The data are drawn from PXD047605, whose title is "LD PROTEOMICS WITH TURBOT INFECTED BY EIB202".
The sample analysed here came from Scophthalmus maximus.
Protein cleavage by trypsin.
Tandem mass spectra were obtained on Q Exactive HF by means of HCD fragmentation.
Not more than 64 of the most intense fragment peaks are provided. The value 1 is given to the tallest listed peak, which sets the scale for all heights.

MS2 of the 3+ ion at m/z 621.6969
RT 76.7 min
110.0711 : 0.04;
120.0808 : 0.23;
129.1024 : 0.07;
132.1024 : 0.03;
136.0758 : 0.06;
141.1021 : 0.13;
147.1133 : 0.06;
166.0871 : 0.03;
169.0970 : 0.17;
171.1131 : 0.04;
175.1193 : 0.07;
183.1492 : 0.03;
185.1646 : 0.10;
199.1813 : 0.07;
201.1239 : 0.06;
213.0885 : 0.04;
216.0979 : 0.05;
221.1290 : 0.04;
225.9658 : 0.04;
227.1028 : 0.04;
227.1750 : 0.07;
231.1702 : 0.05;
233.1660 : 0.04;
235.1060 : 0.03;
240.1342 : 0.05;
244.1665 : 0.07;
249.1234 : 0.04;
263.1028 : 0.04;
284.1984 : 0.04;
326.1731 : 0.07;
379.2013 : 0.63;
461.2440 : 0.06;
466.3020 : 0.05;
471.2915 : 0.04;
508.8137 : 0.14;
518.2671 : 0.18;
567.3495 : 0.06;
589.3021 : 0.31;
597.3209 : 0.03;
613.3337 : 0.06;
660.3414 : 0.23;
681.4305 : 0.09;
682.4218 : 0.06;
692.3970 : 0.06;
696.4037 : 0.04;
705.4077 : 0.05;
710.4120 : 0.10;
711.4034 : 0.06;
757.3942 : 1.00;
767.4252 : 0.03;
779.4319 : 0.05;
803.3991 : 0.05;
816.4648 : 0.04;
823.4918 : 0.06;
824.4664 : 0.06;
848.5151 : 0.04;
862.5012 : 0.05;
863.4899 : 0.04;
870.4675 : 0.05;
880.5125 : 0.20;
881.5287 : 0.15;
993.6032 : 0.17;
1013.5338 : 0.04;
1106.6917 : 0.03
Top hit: LGLPEVTLGLLPAAGGTQR (prob. 99%)
Modifications: none
Molecular formula: C83H143N23O25
Calculated mass: 1862.0625 Da
Explained intensity: 65%
Bond coverage: 12 of 18
Measured neutral mass: 1862.069 Da
Order not fixed by the main ion series: L1-G2, P4-T7, G16-Q18
Fragment annotation: 141.1021 -> internal PA-CO; 169.0970 -> internal PA; 171.1131 -> b2; 175.1193 -> y1; 199.1813 -> internal LL-CO; 201.1239 -> internal VT; 216.0979 -> internal GGT; 227.1028 -> internal PE; 227.1750 -> internal LL; 240.1342 -> internal PAA; 284.1984 -> b3; 326.1731 -> internal PEV; 379.2013 -> y8²⁺; 461.2440 -> y4; 518.2671 -> y5; 589.3021 -> y6; 597.3209 -> internal PEVTLG; 660.3414 -> y7; 692.3970 -> b7-H2O; 710.4120 -> b7; 757.3942 -> y8; 823.4918 -> b8; 862.5012 -> b9-H2O; 870.4675 -> y9; 880.5125 -> b9; 993.6032 -> b10; 1106.6917 -> b11